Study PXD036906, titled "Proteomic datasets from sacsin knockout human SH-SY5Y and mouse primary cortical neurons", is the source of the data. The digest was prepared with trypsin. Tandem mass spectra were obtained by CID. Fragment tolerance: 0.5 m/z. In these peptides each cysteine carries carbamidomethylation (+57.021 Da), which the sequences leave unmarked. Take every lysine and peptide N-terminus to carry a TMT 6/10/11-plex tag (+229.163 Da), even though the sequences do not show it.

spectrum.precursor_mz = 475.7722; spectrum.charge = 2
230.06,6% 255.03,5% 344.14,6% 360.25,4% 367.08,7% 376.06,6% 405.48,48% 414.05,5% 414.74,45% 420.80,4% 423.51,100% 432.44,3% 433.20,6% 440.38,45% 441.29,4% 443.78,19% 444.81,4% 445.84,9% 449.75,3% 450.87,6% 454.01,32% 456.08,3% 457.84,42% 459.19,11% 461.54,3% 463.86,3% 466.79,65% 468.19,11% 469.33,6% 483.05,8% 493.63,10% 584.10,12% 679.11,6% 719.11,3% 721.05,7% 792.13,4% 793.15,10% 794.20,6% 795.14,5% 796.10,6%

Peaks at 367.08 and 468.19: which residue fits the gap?
With a residue mass of 101.05, threonine (T) matches the gap of 101.11.

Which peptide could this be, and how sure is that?
1. HTPGGPR	0.90

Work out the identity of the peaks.
483.05 (y5+); 584.10 (y6+); 367.08 (b1+); 468.19 (b2+); 679.11 (b5+); 255.03 (y2-NH3+); 466.79 (p-H2O++)

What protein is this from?
Mannose-1-phosphate guanylyltransferase regulatory subunit alpha (Gmppa, Q922H4), residues 276 to 282.

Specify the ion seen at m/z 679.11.
The peak at m/z 679.11 is assigned to b5+, which represents the first 5 residues (HTPGG), charge 1+.

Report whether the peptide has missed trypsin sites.
No missed cleavages.

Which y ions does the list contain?
y5 and y6.